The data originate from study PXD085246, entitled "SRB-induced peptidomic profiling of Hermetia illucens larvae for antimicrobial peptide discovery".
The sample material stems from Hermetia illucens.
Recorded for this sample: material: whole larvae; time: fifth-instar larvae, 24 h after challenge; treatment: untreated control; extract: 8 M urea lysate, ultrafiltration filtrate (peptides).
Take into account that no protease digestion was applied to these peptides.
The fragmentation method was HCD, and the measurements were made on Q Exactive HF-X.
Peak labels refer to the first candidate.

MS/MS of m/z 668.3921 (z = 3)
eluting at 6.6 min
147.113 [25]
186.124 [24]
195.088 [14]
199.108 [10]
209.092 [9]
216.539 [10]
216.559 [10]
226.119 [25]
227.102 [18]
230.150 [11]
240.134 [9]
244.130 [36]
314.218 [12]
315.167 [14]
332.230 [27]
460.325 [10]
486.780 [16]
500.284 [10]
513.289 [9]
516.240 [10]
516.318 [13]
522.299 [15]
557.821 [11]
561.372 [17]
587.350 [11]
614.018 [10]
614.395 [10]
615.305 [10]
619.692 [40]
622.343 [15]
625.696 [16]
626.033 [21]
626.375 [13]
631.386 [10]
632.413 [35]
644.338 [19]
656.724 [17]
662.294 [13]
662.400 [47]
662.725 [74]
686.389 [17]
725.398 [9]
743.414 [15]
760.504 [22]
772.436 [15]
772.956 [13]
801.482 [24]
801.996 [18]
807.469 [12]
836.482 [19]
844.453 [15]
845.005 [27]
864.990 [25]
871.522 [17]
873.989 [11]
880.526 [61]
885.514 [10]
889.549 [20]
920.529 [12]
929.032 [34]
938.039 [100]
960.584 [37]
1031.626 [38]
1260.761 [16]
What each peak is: 147.113 = y1; 332.230 = y3; 460.325 = y4; 561.372 = y5; 632.413 = y6; 760.504 = y7; 889.549 = y8; 960.584 = y9; 1031.626 = y10; 516.318 = y10(2+); 1260.761 = y12; 801.482 = y16(2+); 845.005 = y17(2+); 880.526 = y18(2+); 587.350 = y18(3+); 938.039 = y19(2+); 625.696 = y19(3+); 244.130 = b2; 315.167 = b3; 516.240 = b6; 644.338 = b7; 743.414 = b8; 844.453 = b9; 486.780 = b10(2+); 522.299 = b11(2+); 557.821 = b12(2+); 622.343 = b13(2+); 686.389 = b14(2+); 772.436 = b16(2+); 836.482 = b17(2+); 864.990 = b18(2+); 929.032 = b19(2+); 314.218 = y3-18; 614.395 = y6-18; 226.119 = b2-18; 227.102 = b2-17; 725.398 = b8-18; 513.289 = b11-18(2+); 920.529 = b19-17(2+); 662.400 = prec-18(3+); 662.725 = prec-17(3+); 186.124 = int(GK); 230.150 = int(TK); 626.033 = y19(3+) M+1
Putative peptide: KDASGGKVTKAAEKATKGKK, probability 0.99
Mods: none
Molecular formula: C85H155N27O28
Precursor mass error: +0.5 ppm
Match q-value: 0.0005
Precursor neutral mass: 2002.154 Da